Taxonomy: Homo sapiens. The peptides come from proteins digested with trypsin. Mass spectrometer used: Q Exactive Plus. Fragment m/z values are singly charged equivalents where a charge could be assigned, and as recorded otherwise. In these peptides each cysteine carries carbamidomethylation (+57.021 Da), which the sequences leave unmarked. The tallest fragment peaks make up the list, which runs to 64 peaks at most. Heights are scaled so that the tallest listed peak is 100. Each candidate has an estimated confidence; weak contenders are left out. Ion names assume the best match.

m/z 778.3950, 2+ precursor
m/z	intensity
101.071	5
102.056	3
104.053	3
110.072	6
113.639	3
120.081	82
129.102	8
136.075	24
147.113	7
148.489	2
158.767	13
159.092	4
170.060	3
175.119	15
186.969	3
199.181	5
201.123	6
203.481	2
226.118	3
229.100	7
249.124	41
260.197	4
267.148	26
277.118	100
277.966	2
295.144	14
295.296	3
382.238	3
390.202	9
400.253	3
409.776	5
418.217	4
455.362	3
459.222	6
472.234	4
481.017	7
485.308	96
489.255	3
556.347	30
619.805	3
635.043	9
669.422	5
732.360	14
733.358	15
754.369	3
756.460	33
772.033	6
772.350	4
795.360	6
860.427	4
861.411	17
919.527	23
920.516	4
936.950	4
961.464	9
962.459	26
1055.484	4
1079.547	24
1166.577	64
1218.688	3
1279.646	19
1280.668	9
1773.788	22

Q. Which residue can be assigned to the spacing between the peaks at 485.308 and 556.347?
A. The step is 71.039; alanine (A) has residue mass 71.037 and matches it.

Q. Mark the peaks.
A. 101.071 immonium Q; 102.056 immonium E; 120.081 immonium F; 129.102 y(1)-H2O; 136.075 immonium Y; 147.113 y(1); 201.123 int(LS); 226.118 int(PQ); 249.124 a(2); 260.197 y(2); 277.118 b(2); 390.202 b(3); 459.222 b(4)-H2O; 485.308 y(4); 556.347 y(5); 669.422 y(6); 756.460 y(7); 919.527 y(8); 1079.547 y(9); 1166.577 y(10); 1279.646 y(11)

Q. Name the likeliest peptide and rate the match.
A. FELSCYSLAPQIK - very strong

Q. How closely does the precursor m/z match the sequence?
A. With a calculated m/z of 778.3949, the error comes to +0.1 ppm.

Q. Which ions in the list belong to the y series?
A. y1, y2, y4, y5, y6, y7, y8, y9, y10 and y11.